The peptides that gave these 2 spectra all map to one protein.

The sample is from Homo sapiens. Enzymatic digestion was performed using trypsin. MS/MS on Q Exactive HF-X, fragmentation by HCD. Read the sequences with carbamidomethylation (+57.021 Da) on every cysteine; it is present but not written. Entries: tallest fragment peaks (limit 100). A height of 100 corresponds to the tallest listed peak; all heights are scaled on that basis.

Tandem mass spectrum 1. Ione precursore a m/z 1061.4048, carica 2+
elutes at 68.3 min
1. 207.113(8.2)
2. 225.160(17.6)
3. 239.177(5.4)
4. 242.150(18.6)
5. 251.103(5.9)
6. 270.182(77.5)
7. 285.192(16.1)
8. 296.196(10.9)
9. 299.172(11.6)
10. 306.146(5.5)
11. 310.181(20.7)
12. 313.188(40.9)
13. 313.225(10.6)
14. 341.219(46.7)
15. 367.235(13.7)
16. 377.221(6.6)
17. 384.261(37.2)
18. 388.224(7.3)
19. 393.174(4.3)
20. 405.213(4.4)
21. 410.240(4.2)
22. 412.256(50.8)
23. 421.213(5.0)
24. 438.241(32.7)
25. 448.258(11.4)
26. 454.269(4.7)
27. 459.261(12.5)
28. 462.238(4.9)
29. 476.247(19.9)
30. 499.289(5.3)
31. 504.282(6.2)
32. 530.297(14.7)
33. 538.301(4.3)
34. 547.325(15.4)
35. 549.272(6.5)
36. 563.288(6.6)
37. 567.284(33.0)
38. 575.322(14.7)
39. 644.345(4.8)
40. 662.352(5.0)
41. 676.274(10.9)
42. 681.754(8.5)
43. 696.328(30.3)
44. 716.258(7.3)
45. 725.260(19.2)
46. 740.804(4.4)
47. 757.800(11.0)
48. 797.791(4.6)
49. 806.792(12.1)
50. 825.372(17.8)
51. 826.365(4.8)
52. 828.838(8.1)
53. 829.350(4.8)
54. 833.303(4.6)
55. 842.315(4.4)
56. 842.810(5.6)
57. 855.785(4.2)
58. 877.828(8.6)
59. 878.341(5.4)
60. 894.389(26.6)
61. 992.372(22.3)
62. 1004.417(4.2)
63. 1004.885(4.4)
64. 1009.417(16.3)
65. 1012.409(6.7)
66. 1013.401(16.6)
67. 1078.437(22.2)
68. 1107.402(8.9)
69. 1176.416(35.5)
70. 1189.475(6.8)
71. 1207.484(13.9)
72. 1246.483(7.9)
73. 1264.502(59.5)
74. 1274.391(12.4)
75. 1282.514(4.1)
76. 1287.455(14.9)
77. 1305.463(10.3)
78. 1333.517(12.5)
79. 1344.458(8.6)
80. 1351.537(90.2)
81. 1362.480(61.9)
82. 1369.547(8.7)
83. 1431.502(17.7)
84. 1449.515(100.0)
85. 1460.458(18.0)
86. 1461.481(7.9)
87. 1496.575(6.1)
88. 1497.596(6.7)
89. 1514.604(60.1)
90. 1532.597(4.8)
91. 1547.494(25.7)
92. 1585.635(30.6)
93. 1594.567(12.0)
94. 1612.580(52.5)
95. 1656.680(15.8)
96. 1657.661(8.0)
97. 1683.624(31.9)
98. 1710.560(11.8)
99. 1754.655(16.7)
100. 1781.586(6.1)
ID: GLVAAYSGES[Phospho]DS[Phospho]EEEQER[Label:13C(6)] (near certain, 99%)
Labelled peaks:
  1449.515 y_12-H3PO4
  270.182 b_3
  1362.480 y_11-H3PO4
  1612.580 y_13-H3PO4
  412.256 b_5
  341.219 b_4
  384.261 a_5
  1176.416 y_9-H3PO4
  567.284 y_4
  438.241 y_3
  1683.624 y_14-H3PO4
  696.328 y_5
  894.389 y_7-H3PO4
  1547.494 y_12
  992.372 y_7
  310.181 y_2
  725.260 y_12-H3PO4^2
  242.150 VAA internal
  1460.458 y_11
  825.372 y_6
  1754.655 y_15-H3PO4
  1009.417 y_8-H3PO4
  547.325 a_6
  575.322 b_6
  1274.391 y_9
  806.792 y_13-H3PO4^2
  1710.560 y_13
  313.225 a_4
  1305.463 y_10-H3PO4
  1107.402 y_8
  877.828 y_15-H3PO4^2
  681.754 y_11-H3PO4^2
  1012.409 parent-H3PO4^2
  549.272 y_4-H2O
  1781.586 y_14
  251.103 YS internal
  842.810 y_14-H3PO4^2 M+1
  306.146 AAY internal
  662.352 b_7
  421.213 y_3-NH3
  644.345 b_7-H2O
  842.315 y_14-H3PO4^2
  405.213 VAAY internal
  855.785 y_13^2

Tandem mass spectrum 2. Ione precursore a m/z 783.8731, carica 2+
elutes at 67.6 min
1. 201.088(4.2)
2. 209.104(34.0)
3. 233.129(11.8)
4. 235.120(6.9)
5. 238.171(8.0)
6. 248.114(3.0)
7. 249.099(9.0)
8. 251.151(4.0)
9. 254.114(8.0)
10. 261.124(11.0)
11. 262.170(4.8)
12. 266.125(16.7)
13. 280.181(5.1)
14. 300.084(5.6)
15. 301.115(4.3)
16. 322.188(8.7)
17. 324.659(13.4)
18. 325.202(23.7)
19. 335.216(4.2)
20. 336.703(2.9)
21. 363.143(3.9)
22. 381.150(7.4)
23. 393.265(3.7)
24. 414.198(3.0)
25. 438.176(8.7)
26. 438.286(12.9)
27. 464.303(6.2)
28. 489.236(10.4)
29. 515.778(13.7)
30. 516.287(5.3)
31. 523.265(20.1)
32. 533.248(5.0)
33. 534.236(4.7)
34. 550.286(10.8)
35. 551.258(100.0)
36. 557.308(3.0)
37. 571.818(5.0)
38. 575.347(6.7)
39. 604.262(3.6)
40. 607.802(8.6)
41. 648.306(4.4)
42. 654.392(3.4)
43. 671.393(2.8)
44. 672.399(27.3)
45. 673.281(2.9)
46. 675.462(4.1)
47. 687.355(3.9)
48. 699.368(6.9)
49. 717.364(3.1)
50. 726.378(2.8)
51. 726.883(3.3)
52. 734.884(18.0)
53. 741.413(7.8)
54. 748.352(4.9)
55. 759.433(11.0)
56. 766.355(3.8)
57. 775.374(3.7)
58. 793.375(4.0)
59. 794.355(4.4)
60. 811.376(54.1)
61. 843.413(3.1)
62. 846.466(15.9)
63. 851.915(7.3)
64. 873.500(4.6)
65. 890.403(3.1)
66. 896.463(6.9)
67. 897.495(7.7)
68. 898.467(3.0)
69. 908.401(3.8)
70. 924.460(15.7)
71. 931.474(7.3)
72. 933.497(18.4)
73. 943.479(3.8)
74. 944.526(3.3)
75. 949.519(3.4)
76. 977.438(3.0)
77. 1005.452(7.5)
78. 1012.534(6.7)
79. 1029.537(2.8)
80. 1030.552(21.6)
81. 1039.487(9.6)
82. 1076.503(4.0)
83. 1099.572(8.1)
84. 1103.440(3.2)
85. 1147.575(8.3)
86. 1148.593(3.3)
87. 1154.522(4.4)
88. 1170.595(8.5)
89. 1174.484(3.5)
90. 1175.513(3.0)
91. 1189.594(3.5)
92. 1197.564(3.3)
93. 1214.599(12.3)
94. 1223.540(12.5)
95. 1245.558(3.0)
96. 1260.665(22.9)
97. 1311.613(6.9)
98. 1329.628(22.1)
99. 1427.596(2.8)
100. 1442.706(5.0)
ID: AHLS[Phospho]ENELEALEK[Label:2H(4)] (near certain, 99%)
Labelled peaks:
  209.104 b_2
  1260.665 y_11-H3PO4
  734.884 parent-H3PO4^2
  322.188 b_3
  1147.575 y_10-H3PO4
  699.368 y_12-H3PO4^2
  464.303 y_4
  280.181 y_2
  748.352 y_12^2
  262.170 y_2-H2O
  1076.503 b_10-H3PO4
  393.265 y_3
  1174.484 b_10
  1189.594 b_11-H3PO4
  949.519 y_8
  1103.440 b_9
  1245.558 y_10

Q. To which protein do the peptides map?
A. RNA-binding protein 10 (RBM10, P98175).

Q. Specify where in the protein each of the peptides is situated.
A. GLVAAYSGESDSEEEQER (727-744), AHLSENELEALEK (794-806).

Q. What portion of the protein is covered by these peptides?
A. 3% coverage, from 31 of 930 residues.